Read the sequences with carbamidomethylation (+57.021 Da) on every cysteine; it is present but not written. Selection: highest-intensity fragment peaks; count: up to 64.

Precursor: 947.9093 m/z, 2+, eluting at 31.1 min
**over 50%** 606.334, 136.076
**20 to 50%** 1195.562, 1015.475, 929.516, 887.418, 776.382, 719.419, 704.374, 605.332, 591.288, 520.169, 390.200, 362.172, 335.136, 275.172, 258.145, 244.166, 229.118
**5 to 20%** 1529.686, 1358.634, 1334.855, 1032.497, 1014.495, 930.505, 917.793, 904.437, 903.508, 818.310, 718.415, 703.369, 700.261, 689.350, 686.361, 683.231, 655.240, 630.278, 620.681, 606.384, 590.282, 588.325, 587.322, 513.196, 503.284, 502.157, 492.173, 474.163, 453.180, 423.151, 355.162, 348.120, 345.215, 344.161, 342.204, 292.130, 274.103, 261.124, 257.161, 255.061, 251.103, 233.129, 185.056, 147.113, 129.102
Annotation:
m/z 147.11: y1 +K
m/z 275.17: y2 +Q
m/z 390.20: y3 +D
m/z 503.28: y4 +I
m/z 689.35: y6 +GE
m/z 776.38: y7 +S
m/z 904.44: y8 +Q
m/z 1032.50: y9 +Q
m/z 1195.56: y10 +Y
m/z 1358.63: y11 +Y
m/z 1529.69: y13 +GN
m/z 423.15: b4
m/z 700.26: b6 +NY
m/z 129.10: y1-18
m/z 257.16: y2-18
m/z 258.15: y2-17
m/z 887.42: y8-17
m/z 1014.50: y9-18
m/z 1015.48: y9-17
m/z 185.06: b2-18
m/z 348.12: b3-18
m/z 520.17: b5-17
m/z 683.23: b6-17
m/z 229.12: ID internal
m/z 251.10: SY internal
m/z 274.10: SGE internal
m/z 292.13: YQ internal
m/z 335.14: YGN internal
m/z 136.08: immonium Y
Top candidate: DSYGNYYQQSGEIDQK
Estimated confidence: firm
PTMs: none | Formula: C81H115N21O32 | Matched intensity: 50% | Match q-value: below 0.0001 | Observed mass: 1893.804 Da | Order taken from the database: D1-Y3, G11-E12

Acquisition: Source organism: Prevotella intermedia ATCC 25611 = DSM 20706. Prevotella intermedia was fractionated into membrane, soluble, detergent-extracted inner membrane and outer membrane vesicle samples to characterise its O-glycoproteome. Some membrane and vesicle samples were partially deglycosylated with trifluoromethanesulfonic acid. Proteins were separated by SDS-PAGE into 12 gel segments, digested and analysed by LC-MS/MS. Experimental condition: strain: ATCC 25611. Protein cleavage by trypsin. Instrument = Orbitrap Fusion Lumos.